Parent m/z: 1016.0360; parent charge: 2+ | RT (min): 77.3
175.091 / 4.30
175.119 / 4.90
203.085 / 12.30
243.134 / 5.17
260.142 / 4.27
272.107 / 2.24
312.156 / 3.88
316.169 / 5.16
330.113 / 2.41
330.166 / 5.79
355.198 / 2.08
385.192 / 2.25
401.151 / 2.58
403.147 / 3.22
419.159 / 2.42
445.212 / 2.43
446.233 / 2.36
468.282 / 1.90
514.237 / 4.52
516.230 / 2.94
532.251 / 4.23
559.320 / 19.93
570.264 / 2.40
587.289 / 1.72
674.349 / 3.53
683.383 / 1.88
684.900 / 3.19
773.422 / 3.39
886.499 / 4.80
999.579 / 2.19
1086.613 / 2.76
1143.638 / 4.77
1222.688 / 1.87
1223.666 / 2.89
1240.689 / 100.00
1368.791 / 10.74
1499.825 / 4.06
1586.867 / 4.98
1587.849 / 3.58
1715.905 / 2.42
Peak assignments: nothing assigned
Sequences that fit: unidentified

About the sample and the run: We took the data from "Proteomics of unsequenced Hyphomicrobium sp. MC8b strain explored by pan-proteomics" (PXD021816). The sample comes from Hyphomicrobium sp. MC8b. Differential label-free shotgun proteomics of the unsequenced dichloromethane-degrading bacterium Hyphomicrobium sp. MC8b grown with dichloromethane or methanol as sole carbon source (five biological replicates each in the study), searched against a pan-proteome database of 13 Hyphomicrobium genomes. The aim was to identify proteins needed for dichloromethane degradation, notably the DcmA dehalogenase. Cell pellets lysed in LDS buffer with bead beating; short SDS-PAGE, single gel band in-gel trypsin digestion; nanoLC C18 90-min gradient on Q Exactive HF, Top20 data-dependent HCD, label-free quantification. Conditions of this sample: strain: MC8b; material: cells; medium: mineral minimal medium; time: exponential phase; genome: PRJEB40967. Digested with trypsin. Measured on Q Exactive HF.